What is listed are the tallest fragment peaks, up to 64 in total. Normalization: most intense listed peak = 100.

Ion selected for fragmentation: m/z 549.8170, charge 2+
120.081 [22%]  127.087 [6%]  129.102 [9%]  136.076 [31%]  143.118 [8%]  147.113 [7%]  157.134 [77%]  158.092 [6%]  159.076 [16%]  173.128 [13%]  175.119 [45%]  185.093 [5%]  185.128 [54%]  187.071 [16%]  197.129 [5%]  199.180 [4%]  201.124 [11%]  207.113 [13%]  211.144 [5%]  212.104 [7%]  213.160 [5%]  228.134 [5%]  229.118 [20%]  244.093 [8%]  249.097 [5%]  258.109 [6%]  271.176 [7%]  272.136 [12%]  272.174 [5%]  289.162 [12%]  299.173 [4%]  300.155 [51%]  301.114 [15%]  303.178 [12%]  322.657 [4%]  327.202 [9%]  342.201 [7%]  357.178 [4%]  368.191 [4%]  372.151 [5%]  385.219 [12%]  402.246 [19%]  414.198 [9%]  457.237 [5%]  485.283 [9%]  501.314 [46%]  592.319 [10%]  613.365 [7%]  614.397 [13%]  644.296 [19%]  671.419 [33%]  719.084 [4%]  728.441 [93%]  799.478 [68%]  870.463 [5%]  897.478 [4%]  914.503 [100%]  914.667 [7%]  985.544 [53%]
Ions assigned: y1 at 175.119, y2 at 289.162, y3 at 402.246, y4 at 501.314, y5 at 614.397, y6 at 671.419, y7 at 728.441, y8 at 799.478, y9 at 914.503, y10 at 985.544, b2 at 185.128, b3 at 300.155, y1-17 at 158.092, y2-17 at 272.136, y3-17 at 385.219, y9-17 at 897.478, a2 at 157.134, int AD-28 at 159.076, int AD at 187.071, int IV at 213.160, int IN at 228.134, int DAG at 244.093, int ADA at 258.109, int AGGI at 299.173, int DAGG at 301.114, int VIN at 327.202
Match: IADAGGIVINR [99%]
Modified residues: none | Calculated mass: 1097.6193 Da | Mass error: +0.1 ppm | Share of listed intensity explained: 73% | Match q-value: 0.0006 | Protein match: PPM-type phosphatase domain-containing protein (PTSG_00335, F2TW71) | Location: 249-259 | Protein's organism: Salpingoeca rosetta | Neutral mass: 1097.619 Da | Order not shown by the fragments: none

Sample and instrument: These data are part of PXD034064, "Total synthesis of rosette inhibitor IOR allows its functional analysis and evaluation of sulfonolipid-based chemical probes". The proteins had been digested by trypsin.